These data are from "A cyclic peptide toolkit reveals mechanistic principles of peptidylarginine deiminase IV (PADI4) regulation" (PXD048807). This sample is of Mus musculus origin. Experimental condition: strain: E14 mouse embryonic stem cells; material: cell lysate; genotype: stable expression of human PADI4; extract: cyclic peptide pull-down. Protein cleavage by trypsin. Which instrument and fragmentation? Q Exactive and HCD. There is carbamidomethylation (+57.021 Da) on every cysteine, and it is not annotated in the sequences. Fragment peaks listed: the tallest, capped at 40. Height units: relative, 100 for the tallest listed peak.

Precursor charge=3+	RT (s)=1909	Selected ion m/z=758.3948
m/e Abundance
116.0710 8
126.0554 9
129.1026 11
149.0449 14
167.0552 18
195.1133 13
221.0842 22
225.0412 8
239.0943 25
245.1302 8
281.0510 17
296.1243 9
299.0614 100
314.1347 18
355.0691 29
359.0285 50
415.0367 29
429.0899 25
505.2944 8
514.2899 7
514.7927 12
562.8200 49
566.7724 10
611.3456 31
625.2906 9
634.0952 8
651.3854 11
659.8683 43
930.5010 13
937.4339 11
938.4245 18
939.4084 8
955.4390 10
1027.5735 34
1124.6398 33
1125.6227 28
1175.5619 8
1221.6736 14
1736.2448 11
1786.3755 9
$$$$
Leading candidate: QKEQQPTDPPPPPTNLKTEK (0.90)
Modified residues: none
Theoretical neutral mass: 2272.1699 Da
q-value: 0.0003
Taxon: Mus musculus
Measured neutral mass: 2272.163 Da
Stretches of unproven order: Q1-D8, P12-L16, K17-K20
Fragment assignments: [(505.29, "y4"), (1027.57, "y9"), (514.29, "y9++"), (1124.64, "y10"), (562.82, "y10++"), (1221.67, "y11"), (611.35, "y11++"), (659.87, "y12++"), (955.44, "b8"), (129.10, "y1-H2O"), (625.29, "b5-NH3"), (937.43, "b8-H2O"), (938.42, "b8-NH3"), (566.77, "b10-NH3++"), (296.12, "int(PTD-H2O)"), (314.13, "int(PTD)")]